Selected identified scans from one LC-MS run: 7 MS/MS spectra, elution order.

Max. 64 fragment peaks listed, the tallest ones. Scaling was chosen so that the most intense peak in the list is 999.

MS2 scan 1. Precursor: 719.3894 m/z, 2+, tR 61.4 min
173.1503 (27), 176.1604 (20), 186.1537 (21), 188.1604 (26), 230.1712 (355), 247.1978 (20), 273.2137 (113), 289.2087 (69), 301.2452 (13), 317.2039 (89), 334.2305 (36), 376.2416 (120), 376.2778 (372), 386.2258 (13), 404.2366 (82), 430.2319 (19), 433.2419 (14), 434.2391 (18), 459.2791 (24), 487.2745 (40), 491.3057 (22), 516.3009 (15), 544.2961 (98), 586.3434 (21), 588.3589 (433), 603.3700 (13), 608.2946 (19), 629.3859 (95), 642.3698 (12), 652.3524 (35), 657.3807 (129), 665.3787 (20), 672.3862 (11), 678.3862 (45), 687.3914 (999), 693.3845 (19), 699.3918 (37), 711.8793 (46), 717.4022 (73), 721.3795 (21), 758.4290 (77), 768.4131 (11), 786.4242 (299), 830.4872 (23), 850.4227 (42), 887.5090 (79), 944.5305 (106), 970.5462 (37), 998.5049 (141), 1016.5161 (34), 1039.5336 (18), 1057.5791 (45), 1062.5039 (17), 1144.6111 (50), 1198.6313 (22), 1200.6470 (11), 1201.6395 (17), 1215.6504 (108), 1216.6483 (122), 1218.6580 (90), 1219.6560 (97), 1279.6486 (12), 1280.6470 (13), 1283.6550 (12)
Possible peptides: {"[+229.1629]-SSM[+15.9949]GLEPDK[+229.1629]": "confident"}
Identified fragments: 230.1712 tag ion | 289.2087 a1 | 317.2039 b1 | 376.2416 a2 | 376.2778 y1 | 386.2258 b2-H2O | 404.2366 b2 | 487.2745 b3-CH4SO | 491.3057 y2 | 544.2961 b4-CH4SO | 588.3589 y3 | 608.2946 b4 | 657.3807 b5-CH4SO | 687.3914 precursor-CH4SO^2 | 693.3845 a5 | 699.3918 y4-H2O | 717.4022 y4 | 721.3795 b5 | 786.4242 b6-CH4SO | 830.4872 y5 | 850.4227 b6 | 887.5090 y6 | 970.5462 y7-CH4SO | 998.5049 b8-CH4SO | 1057.5791 y8-CH4SO | 1062.5039 b8

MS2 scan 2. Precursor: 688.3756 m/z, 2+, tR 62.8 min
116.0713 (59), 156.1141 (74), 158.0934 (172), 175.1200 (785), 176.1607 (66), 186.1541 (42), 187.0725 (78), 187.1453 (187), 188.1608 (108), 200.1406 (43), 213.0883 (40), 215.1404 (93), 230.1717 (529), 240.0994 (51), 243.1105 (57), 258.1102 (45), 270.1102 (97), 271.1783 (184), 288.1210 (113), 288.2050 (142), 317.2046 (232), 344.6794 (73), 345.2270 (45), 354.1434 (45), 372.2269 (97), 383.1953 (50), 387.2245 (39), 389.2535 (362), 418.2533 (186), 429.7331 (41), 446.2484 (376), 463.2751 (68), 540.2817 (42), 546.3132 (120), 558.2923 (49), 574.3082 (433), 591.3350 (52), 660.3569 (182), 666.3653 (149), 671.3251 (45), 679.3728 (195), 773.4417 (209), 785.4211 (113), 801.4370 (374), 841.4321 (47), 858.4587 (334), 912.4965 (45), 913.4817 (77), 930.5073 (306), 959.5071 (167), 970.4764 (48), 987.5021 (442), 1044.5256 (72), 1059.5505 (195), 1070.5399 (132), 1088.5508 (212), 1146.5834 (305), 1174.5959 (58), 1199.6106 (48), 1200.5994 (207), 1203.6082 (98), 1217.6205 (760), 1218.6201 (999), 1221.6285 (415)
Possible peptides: {"[+229.1629]-SEQNIGETLR": "confident"}
Identified fragments: 158.0934 y1-NH3 | 175.1200 y1 | 187.0725 GE internal | 187.1453 TL-CO internal | 215.1404 TL internal | 230.1717 tag ion | 240.0994 EQ-H2O internal | 243.1105 QN internal | 258.1102 EQ internal | 270.1102 GET-H2O internal | 271.1783 y2-NH3 | 288.1210 GET internal | 288.2050 y2 | 317.2046 b1 | 372.2269 y3-NH3 | 389.2535 y3 | 418.2533 a2 | 446.2484 b2 | 546.3132 a3 | 558.2923 y5-NH3 | 574.3082 b3 | 671.3251 b4-NH3 | 679.3728 precursor-H2O^2 | 773.4417 a5 | 785.4211 y7-NH3 | 801.4370 b5 | 841.4321 b6-NH3 | 858.4587 b6 | 912.4965 y8-H2O | 913.4817 y8-NH3 | 930.5073 y8 | 959.5071 a7 | 970.4764 b7-NH3 | 987.5021 b7 | 1059.5505 y9 | 1070.5399 b8-H2O | 1088.5508 b8

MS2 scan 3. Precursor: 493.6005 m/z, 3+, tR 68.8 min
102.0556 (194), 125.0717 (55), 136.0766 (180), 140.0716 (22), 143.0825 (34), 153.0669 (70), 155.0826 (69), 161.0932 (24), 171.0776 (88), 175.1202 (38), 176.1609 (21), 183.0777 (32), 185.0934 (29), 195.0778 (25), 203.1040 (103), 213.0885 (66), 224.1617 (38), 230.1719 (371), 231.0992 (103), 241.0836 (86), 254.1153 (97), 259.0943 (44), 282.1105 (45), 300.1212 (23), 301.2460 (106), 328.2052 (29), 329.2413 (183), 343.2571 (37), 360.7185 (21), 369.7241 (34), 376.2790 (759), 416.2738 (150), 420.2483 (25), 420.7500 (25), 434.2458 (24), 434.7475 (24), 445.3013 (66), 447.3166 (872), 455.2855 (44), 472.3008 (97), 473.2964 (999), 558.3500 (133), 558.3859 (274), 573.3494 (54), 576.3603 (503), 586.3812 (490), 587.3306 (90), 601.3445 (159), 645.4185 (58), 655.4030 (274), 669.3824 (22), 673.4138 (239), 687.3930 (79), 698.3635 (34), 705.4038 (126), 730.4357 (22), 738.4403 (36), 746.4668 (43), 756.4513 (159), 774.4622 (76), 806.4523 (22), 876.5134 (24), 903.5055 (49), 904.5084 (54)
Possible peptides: {"[+229.1629]-LEEYQGNLQR": "probable"}
Identified fragments: 102.0556 immonium E | 136.0766 immonium Y | 175.1202 y1 | 230.1719 tag ion | 343.2571 b1 | 472.3008 b2 | 573.3494 a3 | 587.3306 y5 | 601.3445 b3 | 698.3635 y6-NH3
Apparently also in the isolation window: [+229.1629]-VSGLSTEEAK[+229.1629], 3+, precursor 493.62. Ions: 376.2790 y1 | 416.2738 b2 | 447.3166 y2 | 473.2964 b3 | 576.3603 y3 | 586.3812 b4 | 673.4138 b5 | 705.4038 y4 | 774.4622 b6 | 806.4523 y5 | 903.5055 b7

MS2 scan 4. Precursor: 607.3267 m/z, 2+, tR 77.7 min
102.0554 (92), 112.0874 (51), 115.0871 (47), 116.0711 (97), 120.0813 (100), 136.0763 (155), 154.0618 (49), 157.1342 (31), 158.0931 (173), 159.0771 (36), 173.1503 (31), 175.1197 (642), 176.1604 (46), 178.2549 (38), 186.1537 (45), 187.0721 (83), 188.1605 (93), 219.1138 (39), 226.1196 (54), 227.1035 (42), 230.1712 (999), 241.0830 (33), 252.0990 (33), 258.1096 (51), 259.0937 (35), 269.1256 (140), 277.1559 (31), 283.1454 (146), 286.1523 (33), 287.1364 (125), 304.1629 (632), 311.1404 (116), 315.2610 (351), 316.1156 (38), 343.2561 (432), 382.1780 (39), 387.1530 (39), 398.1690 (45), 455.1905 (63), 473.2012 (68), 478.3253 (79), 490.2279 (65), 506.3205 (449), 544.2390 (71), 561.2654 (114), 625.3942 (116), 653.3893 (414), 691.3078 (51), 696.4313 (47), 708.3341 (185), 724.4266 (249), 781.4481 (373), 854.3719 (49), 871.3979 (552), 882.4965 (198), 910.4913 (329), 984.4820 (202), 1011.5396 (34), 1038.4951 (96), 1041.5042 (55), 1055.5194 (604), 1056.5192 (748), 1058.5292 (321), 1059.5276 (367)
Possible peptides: {"[+229.1629]-IYFAGEER": "confident"}
Identified fragments: 102.0554 immonium E | 112.0874 immonium R-NH3 | 120.0813 immonium F | 136.0763 immonium Y | 158.0931 y1-NH3 | 159.0771 GE-CO internal | 175.1197 y1 | 187.0721 GE internal | 219.1138 FA internal | 230.1712 tag ion | 241.0830 EE-H2O internal | 258.1096 AGE internal | 259.0937 EE internal | 283.1454 YF-CO internal | 286.1523 y2-H2O | 287.1364 y2-NH3 | 304.1629 y2 | 311.1404 YF internal | 315.2610 a1 | 316.1156 GEE internal | 343.2561 b1 | 382.1780 YFA internal | 387.1530 AGEE internal | 473.2012 y4-NH3 | 478.3253 a2 | 490.2279 y4 | 506.3205 b2 | 544.2390 y5-NH3 | 561.2654 y5 | 625.3942 a3 | 653.3893 b3 | 691.3078 y6-NH3 | 696.4313 a4 | 708.3341 y6 | 724.4266 b4 | 781.4481 b5 | 854.3719 y7-NH3 | 871.3979 y7 | 882.4965 a6 | 910.4913 b6

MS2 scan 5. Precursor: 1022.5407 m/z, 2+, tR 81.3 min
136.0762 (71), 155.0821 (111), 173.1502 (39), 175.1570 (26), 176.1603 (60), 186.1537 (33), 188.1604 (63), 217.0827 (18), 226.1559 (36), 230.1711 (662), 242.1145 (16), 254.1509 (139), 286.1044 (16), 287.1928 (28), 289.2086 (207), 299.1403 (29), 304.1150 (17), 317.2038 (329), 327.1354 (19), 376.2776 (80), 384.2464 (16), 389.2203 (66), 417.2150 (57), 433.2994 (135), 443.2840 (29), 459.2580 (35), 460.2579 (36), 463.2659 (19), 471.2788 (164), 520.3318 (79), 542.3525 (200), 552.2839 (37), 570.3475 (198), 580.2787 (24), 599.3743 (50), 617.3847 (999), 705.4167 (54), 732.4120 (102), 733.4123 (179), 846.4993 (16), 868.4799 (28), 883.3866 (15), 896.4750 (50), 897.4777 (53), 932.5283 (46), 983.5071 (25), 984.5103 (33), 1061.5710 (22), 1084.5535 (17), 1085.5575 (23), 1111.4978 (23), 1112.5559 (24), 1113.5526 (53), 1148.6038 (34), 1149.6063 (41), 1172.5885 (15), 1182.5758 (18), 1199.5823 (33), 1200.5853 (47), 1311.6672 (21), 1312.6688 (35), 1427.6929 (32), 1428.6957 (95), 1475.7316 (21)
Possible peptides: {"[+229.1629]-SPGVYYSESIDPSGK[+229.1629]": "confident"}
Identified fragments: 136.0762 immonium Y | 155.0821 PG internal | 217.0827 SE internal | 230.1711 tag ion | 242.1145 PSG internal | 254.1509 PGV internal | 286.1044 SES-H2O internal | 289.2086 a1 | 299.1403 YY-CO internal | 304.1150 SES internal | 317.2038 b1 | 327.1354 YY internal | 376.2776 y1 | 417.2150 PGVY internal | 433.2994 y2 | 443.2840 a3 | 471.2788 b3 | 520.3318 y3 | 542.3525 a4 | 570.3475 b4 | 580.2787 PGVYY internal | 599.3743 y4-H2O | 617.3847 y4 | 705.4167 a5 | 732.4120 y5 | 733.4123 b5 | 868.4799 a6 | 896.4750 b6 | 897.4777 b6 isotope | 932.5283 y7 | 983.5071 b7 | 1061.5710 y8 | 1084.5535 a8 | 1112.5559 b8 | 1148.6038 y9 | 1149.6063 y9 isotope | 1199.5823 b9 | 1200.5853 b9 isotope | 1311.6672 y10 | 1312.6688 b10 | 1427.6929 b11

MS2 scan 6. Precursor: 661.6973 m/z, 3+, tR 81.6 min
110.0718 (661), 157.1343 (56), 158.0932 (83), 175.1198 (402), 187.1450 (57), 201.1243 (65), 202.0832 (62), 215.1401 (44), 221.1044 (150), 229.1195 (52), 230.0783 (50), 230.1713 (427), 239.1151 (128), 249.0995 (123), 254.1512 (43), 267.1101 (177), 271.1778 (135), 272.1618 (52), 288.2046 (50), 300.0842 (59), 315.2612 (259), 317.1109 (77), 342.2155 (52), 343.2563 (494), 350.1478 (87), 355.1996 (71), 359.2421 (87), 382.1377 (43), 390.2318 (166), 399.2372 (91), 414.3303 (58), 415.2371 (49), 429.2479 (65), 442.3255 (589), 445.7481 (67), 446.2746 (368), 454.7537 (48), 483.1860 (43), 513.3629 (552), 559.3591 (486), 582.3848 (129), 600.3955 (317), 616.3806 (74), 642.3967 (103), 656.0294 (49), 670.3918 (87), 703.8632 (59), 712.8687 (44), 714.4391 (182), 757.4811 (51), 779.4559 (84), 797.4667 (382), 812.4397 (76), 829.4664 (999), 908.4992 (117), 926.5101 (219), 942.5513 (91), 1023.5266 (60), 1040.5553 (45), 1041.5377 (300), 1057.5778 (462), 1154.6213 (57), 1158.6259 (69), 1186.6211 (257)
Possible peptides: {"[+229.1629]-IVASNDLDEHTISAIR": "confident"}
Identified fragments: 110.0718 immonium H | 158.0932 y1-NH3 | 175.1198 y1 | 187.1450 TI-CO internal | 201.1243 IS internal | 202.0832 SN internal | 215.1401 TI internal | 221.1044 HT-H2O internal | 229.1195 DL internal | 230.0783 ND internal | 230.1713 tag ion | 239.1151 HT internal | 249.0995 EH-H2O internal | 254.1512 ISA-H2O internal | 267.1101 EH internal | 271.1778 y2-NH3 | 272.1618 ISA internal | 288.2046 y2 | 315.2612 a1 | 317.1109 SND internal | 342.2155 y3-NH3 | 343.2563 b1 | 359.2421 y3 | 382.1377 DEH internal | 390.2318 y7-H2O^2 | 399.2372 y7^2 | 414.3303 a2 | 429.2479 y4-NH3 | 442.3255 b2 | 446.2746 y4 | 454.7537 y8-H2O^2 | 483.1860 DEHT internal | 513.3629 b3 | 559.3591 y5 | 582.3848 b4-H2O | 600.3955 b4 | 642.3967 y6-H2O | 656.0294 precursor-NH3^3 | 703.8632 b11-H2O^2 | 712.8687 b11^2 | 714.4391 b5 | 779.4559 y7-H2O | 797.4667 y7 | 812.4397 b6-NH3 | 829.4664 b6 | 908.4992 y8-H2O | 926.5101 y8 | 942.5513 b7 | 1023.5266 y9-H2O | 1040.5553 b8-NH3 | 1041.5377 y9 | 1057.5778 b8 | 1154.6213 y10 | 1158.6259 a9 | 1186.6211 b9

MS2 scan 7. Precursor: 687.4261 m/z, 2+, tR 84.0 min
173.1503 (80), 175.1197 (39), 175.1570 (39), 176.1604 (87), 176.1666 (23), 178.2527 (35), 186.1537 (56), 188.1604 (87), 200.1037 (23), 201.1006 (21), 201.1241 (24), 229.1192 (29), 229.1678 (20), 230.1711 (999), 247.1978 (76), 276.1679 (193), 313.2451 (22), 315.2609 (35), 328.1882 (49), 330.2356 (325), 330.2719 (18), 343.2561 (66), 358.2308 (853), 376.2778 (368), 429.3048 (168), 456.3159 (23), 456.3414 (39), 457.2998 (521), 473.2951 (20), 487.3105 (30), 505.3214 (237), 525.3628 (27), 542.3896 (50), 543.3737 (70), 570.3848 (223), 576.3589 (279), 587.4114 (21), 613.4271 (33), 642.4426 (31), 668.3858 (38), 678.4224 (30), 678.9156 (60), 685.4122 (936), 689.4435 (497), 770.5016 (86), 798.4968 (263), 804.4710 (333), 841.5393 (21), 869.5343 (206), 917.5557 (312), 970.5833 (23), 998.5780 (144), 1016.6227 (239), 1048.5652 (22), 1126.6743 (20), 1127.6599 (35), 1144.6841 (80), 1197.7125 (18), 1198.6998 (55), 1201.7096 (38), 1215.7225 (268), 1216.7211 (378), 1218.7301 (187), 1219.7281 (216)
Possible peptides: {"[+229.1629]-QVIDLAEK[+229.1629]": "confident"}
Identified fragments: 201.1241 ID-CO internal | 229.1192 ID internal | 230.1711 tag ion | 328.1882 VID internal | 330.2356 a1 | 358.2308 b1 | 376.2778 y1 | 429.3048 a2 | 457.2998 b2 | 487.3105 y2-H2O | 505.3214 y2 | 542.3896 a3 | 570.3848 b3 | 576.3589 y3 | 668.3858 b4-NH3 | 678.4224 precursor-H2O^2 | 678.9156 precursor-NH3^2 | 685.4122 b4 | 689.4435 y4 | 770.5016 a5 | 798.4968 b5 | 804.4710 y5 | 841.5393 a6 | 869.5343 b6 | 917.5557 y6 | 970.5833 a7 | 998.5780 b7 | 1016.6227 y7

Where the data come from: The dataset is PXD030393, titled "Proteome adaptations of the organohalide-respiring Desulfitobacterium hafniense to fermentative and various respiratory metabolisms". The origin of the sample is Desulfitobacterium hafniense DCB-2. Sample details: strain: DCB-2; material: cells; extract: OFF-Gel peptide fraction; fraction: 02. The enzyme used for digestion was trypsin. These are HCD spectra acquired on Orbitrap Fusion Lumos.